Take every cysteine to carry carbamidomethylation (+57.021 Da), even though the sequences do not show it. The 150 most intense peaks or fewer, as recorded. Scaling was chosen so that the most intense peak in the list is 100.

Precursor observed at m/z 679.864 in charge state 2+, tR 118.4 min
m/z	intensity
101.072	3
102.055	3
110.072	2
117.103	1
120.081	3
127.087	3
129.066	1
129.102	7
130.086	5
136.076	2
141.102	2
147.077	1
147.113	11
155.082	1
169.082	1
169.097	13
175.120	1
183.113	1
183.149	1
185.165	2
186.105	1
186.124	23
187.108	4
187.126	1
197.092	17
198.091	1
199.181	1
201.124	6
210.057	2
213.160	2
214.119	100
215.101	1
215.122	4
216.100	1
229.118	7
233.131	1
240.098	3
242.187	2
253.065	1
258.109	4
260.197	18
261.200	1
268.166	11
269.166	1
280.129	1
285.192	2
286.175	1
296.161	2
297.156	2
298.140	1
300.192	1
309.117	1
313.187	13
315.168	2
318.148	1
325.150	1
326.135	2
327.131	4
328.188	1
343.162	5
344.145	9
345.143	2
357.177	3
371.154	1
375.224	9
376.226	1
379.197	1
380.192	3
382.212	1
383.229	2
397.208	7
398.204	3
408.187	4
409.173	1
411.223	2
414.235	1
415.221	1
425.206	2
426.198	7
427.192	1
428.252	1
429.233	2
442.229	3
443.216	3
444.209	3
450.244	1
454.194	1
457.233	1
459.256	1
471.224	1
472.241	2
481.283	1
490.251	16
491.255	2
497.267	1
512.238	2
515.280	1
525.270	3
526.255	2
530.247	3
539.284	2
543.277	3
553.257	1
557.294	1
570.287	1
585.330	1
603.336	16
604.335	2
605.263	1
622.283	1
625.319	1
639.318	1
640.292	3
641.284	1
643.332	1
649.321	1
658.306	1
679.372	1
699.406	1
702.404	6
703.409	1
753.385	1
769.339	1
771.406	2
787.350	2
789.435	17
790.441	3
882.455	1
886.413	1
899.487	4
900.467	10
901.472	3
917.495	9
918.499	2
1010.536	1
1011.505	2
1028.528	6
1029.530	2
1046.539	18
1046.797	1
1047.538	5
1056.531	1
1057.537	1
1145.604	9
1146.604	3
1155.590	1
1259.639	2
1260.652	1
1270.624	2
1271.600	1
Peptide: VNVEQSVIDDLK - confident, 99%
Calculated monoisotopic mass: 1357.7089 Da; Matched intensity: 79%; Bonds covered: 11 of 11; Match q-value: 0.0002; Protein: Epoxide hydrolase (CELE_W01A11.1, Q23068); Location: 54-65; Taxon: Caenorhabditis elegans; Residues whose order the peaks leave open: none
What each peak is:
m/z 101.072: imm(Q)
m/z 102.055: imm(E)
m/z 129.102: y1-H2O
m/z 130.086: y1-NH3
m/z 147.113: y1
m/z 169.097: internal SV-H2O
m/z 185.165: internal VI-CO
m/z 186.124: a2
m/z 187.108: internal SV
m/z 187.126: a2 13C
m/z 197.092: b2-NH3
m/z 201.124: internal VE-CO
m/z 213.160: internal VI
m/z 214.119: b2
m/z 215.122: b2 13C
m/z 216.100: internal QS
m/z 229.118: internal VE
m/z 240.098: internal EQ-H2O
m/z 242.187: y2-H2O
m/z 258.109: internal EQ
m/z 260.197: y2
m/z 261.200: y2 13C
m/z 285.192: a3
m/z 296.161: b3-NH3
m/z 297.156: internal QSV-H2O
m/z 300.192: internal SVI
m/z 313.187: b3
m/z 315.168: internal QSV
m/z 325.150: internal NVE-H2O
m/z 327.131: internal EQS-H2O
m/z 328.188: internal VID
m/z 343.162: internal NVE
m/z 344.145: internal IDD
m/z 345.143: internal EQS
m/z 357.177: internal VEQ
m/z 375.224: y3
m/z 376.226: y3 13C
m/z 414.235: a4
m/z 415.221: internal SVID
m/z 425.206: b4-NH3
m/z 428.252: internal QSVI
m/z 442.229: b4
m/z 443.216: internal VIDD
m/z 444.209: internal VEQS
m/z 450.244: y8-H2O(2+)
m/z 457.233: internal IDDL
m/z 471.224: internal NVEQ
m/z 472.241: y4-H2O
m/z 490.251: y4
m/z 491.255: y4 13C
m/z 553.257: b5-NH3
m/z 570.287: b5
m/z 585.330: y5-H2O
m/z 603.336: y5
m/z 604.335: y5 13C
m/z 640.292: b6-NH3
m/z 702.404: y6
m/z 703.409: y6 13C
m/z 789.435: y7
m/z 790.441: y7 13C
m/z 899.487: y8-H2O
m/z 900.467: y8-NH3
m/z 901.472: y8-NH3 13C
m/z 917.495: y8
m/z 918.499: y8 13C
m/z 1028.528: y9-H2O
m/z 1029.530: y9-H2O 13C
m/z 1046.539: y9
m/z 1047.538: y9 13C
m/z 1145.604: y10
m/z 1146.604: y10 13C
m/z 1259.639: y11
m/z 1260.652: y11 13C

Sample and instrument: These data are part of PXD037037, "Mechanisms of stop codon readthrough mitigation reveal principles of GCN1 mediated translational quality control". Organisms in this study: Caenorhabditis elegans and Homo sapiens. Digestion enzyme: trypsin. Spectra from Q Exactive HF, fragmentation method HCD.